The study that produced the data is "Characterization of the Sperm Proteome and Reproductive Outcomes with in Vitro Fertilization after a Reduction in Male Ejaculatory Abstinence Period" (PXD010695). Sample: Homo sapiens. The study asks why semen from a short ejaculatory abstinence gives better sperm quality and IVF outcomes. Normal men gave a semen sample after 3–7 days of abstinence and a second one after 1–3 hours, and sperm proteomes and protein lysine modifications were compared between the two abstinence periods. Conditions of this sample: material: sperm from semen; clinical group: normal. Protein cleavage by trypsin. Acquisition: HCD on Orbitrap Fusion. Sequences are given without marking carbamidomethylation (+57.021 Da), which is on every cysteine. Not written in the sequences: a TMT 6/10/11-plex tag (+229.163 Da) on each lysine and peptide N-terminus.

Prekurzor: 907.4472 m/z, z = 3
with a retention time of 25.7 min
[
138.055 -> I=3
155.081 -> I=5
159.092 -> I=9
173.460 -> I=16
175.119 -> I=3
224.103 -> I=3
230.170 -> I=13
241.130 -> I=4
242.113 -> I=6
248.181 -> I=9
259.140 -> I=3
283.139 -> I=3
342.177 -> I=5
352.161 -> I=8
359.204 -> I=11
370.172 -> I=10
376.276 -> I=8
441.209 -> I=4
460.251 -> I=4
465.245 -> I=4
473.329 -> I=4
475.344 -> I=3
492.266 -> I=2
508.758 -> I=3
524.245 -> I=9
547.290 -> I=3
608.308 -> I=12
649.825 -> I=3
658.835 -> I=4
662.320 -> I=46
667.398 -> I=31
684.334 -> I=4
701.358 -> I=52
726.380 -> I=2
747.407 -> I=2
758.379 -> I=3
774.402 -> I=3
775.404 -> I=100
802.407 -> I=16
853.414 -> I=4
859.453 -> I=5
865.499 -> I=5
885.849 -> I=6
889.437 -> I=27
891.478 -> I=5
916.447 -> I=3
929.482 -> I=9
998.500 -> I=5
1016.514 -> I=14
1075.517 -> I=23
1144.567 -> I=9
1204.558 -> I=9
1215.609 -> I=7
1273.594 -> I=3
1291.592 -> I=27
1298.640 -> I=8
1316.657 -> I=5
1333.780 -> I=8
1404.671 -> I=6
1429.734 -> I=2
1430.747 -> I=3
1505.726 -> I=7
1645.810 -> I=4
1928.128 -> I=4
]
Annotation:
* 175.119 = y1 +R
* 359.204 = y3 +PS
* 460.251 = y4 +T
* 701.358 = y7 +PGS
* 802.407 = y8 +T
* 889.437 = y9 +S
* 1075.517 = y10 +W
* 1204.558 = y11 +Q[+0.9840]
* 1291.592 = y12 +S
* 1404.671 = y13 +L
* 1505.726 = y14 +T
* 547.290 = b3 +STE
* 662.320 = b4 +D
* 775.404 = b5 +L
* 929.482 = b7 +PG
* 1016.514 = b8 +S
* 1144.567 = b9 +Q
* 1215.609 = b10 +A
* 1316.657 = b11 +T
* 1429.734 = b12 +L
* 1645.810 = b14 +SQ[+0.9840]
* 342.177 = y3-17
* 684.334 = y7-17
* 998.500 = b8-18
* 1298.640 = b11-18
* 747.407 = a5
* 155.081 = int. PG
* 224.103 = int. PGS-18
* 242.113 = int. PGS
* 370.172 = int. PGSQ
* 441.209 = int. PGSQA
* 159.092 = immonium W
* 230.170 = cleaved tag
* 1430.747 = b12 isotope
Possible sequences:
* STEDLPGSQATLSQ[+0.9840]WSTPGSTPSR, 99%
Molecular formula: C112[13C]4H183N30[15N]O44 | Calculated monoisotopic mass: 2719.3140 Da | Share of listed intensity explained: 71% | Species: Homo sapiens